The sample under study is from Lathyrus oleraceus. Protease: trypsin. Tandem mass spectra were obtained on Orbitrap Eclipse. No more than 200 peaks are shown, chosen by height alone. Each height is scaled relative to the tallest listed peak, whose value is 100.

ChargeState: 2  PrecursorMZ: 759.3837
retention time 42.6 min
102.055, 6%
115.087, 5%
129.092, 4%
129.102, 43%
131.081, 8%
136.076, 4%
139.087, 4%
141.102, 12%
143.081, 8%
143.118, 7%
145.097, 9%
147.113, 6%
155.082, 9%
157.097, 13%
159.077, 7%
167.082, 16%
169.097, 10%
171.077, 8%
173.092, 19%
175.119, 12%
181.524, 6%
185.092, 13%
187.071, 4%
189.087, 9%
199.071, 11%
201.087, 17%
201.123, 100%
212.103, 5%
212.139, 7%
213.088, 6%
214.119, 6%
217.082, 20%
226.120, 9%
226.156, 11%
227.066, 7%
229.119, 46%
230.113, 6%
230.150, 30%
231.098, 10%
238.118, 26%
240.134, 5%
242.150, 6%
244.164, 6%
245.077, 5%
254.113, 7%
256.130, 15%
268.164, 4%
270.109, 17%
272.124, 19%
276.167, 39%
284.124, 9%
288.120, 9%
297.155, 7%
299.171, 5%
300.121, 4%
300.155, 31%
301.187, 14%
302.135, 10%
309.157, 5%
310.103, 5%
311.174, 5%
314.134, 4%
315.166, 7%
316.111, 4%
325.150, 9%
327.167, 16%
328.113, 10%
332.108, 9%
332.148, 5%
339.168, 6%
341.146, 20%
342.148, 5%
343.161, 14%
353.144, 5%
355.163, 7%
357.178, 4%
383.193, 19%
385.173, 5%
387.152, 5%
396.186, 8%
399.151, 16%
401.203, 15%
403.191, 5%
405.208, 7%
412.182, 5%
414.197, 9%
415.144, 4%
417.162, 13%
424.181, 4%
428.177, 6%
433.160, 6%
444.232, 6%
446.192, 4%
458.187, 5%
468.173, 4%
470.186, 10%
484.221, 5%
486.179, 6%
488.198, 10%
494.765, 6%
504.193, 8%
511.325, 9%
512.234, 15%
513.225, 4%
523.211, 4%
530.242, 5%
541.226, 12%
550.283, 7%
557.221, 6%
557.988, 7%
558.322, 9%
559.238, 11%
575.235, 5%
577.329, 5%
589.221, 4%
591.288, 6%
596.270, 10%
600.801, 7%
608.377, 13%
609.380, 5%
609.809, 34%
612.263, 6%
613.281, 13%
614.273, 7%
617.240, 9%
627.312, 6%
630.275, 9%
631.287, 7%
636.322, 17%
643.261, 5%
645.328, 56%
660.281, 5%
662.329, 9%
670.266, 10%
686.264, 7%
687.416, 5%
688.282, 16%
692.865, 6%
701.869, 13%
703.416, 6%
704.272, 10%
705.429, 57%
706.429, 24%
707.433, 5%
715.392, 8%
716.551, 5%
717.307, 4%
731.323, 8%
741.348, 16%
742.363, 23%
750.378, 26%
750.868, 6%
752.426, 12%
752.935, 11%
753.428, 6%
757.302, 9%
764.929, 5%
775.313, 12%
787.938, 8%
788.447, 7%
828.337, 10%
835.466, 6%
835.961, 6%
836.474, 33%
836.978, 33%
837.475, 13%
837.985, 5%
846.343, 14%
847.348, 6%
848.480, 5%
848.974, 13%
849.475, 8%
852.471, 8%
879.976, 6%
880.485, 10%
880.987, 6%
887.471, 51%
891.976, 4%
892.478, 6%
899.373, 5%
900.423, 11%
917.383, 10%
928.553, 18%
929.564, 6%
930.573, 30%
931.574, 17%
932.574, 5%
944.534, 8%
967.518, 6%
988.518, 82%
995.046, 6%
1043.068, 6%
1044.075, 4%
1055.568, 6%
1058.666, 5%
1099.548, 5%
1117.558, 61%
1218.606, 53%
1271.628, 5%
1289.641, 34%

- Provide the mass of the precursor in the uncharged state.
  Neutral mass = 2 × (m/z − 1.00728) = 1516.753 Da.

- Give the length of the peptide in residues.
  The peptide is 13 residues long.

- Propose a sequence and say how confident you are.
  DIATETKPAWETR
Match confidence: firm, 99%
Alternative assignments: -

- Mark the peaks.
  102.055,Imm-E
141.102,int PA-CO
145.097,int AT-CO
155.082,int AT-H2O
169.097,int PA
173.092,int AT
175.119,y1
201.123,a2
212.139,int TK-H2O
213.088,int TE-H2O
226.156,int KP
229.119,b2
230.150,int TK
231.098,int TE
276.167,y2
284.124,int ATE-H2O
300.155,b3
302.135,int ATE
314.134,int TET-H2O
332.148,int TET
383.193,b4-H2O
401.203,b4
405.208,y3
484.221,int PAWE
494.765,y8++
512.234,b5-H2O
530.242,b5
550.283,y9-H2O++
591.288,y4
600.801,y10-H2O++
609.809,y10++
613.281,b6-H2O
631.287,b6
636.322,y11-H2O++
645.328,y11++
662.329,y5
692.865,y12-H2O++
701.869,y12++
742.363,b7-NH3
750.378,prec-H2O++
750.868,prec-NH3++
887.471,y7
988.518,y8
1099.548,y9-H2O
1117.558,y9
1218.606,y10
1271.628,y11-H2O
1289.641,y11